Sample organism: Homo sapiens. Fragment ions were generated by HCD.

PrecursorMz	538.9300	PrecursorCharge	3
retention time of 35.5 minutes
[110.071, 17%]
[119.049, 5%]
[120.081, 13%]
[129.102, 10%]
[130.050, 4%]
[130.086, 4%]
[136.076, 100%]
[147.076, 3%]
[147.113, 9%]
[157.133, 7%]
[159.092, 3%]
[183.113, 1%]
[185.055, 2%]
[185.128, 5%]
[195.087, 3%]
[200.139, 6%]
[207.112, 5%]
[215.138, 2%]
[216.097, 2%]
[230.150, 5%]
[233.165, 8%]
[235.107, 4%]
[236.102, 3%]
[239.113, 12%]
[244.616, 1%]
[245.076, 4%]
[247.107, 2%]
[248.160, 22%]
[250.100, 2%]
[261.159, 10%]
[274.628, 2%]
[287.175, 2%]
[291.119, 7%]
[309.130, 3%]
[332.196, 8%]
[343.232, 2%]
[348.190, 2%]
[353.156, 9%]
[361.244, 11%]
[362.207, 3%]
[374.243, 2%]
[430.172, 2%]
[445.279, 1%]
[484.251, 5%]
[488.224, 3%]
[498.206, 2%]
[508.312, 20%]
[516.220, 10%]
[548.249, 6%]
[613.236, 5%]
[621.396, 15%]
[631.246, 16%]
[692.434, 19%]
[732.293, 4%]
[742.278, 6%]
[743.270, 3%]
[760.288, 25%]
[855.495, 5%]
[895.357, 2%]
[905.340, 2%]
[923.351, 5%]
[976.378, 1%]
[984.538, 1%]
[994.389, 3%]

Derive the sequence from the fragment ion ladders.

Precursor m/z = 538.9300, charge = 3+, neutral mass = 1613.768 Da.

y ions, from the C-terminus, starting at water plus a proton (19.018):
y1 147.113: +128.095 = K
y2 248.160: +101.047 = T
y3 361.244: +113.084 = L/I
y4 508.312: +147.068 = F
y5 621.396: +113.084 = L/I
y6 692.434: +71.038 = A
y7 855.495: +163.061 = Y
y8 984.538: +129.043 = E
Going from the last y ion to the whole peptide (MH+): 630.24 = residues left unassigned

For the b series, read from the N-terminus and start from a proton (1.007):
b2 239.113: +238.106 = a gap (could be H + T, in either order)
b3 353.156: +114.043 = N
b4 516.220: +163.064 = Y
b5 631.246: +115.026 = D
b6 760.288: +129.042 = E
b7 923.351: +163.063 = Y
b8 994.389: +71.038 = A

Putting the steps together: <238.106>NYDEYALFLTK. This is not a full sequence. Read L as L or I.

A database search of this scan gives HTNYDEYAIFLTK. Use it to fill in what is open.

The gap of 238.106 is HT, calculated 238.107.
The whole peptide comes to 1613.773 Da, against 1613.768 measured.

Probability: 99%
Peak annotations: y1 at 147.11 | y2 at 248.16 | y3 at 361.24 | y4 at 508.31 | y5 at 621.40 | y6 at 692.43 | y7 at 855.50 | y8 at 984.54 | b2 at 239.11 | b3 at 353.16 | b4 at 516.22 | b5 at 631.25 | b6 at 760.29 | b7 at 923.35 | b8 at 994.39 | y1-H2O at 129.10 | y1-NH3 at 130.09 | y2-H2O at 230.15 | y3-H2O at 343.23 | b4-H2O at 498.21 | b4-NH3(2+) at 250.10 | b5-H2O at 613.24 | b6-H2O at 742.28 | b7-H2O at 905.34 | b8-H2O at 976.38 | a4 at 488.22 | a6 at 732.29 | a7 at 895.36 | int AI-CO at 157.13 | int AI at 185.13 | int YA-CO at 207.11 | int LT at 215.14 | int TN at 216.10 | int IF-CO at 233.17 | int YA at 235.11 | int DE at 245.08 | int IF at 261.16 | int AIF at 332.20 | int YAI at 348.19 | int FLT at 362.21 | int IFL at 374.24 | int AIFL at 445.28 | imm(H) at 110.07 | imm(F) at 120.08 | imm(Y) at 136.08